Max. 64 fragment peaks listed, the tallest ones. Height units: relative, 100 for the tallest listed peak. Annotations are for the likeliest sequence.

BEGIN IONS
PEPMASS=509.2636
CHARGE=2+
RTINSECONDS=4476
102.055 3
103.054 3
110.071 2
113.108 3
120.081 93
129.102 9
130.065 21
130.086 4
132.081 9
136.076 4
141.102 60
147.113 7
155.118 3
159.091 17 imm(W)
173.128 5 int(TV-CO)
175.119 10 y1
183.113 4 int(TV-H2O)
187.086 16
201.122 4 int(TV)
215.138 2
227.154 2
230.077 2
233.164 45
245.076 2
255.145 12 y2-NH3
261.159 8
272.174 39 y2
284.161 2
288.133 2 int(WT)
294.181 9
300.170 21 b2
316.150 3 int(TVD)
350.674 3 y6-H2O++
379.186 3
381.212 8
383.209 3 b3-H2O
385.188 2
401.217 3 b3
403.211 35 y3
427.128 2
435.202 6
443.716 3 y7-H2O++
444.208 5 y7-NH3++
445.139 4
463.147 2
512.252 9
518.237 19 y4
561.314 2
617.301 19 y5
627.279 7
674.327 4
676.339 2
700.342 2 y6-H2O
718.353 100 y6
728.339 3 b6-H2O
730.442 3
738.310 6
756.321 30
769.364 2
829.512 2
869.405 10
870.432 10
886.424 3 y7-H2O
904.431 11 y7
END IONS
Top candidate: LWTVDMPR
Estimated probability: 99%
Theoretical neutral mass: 1016.5113 Da; Precursor mass error: +1.3 ppm; Backbone bonds with an ion: 7 of 7; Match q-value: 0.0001; From protein: Peroxin-7 (AXG93_2818s1050, A0A176VX79); Organism: Marchantia polymorpha

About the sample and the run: Species of origin: Marchantia polymorpha. The sample: run type: fraction series; material: thallus with rhizoids; pooled conditions: Tak-1, Tak-2, Mpfer-1, Mpmri-1; extract: strong cation exchange fractionation; fraction: SCX fraction 8. Peptides were generated by digestion with trypsin. Instrument: Q Exactive Plus, HCD.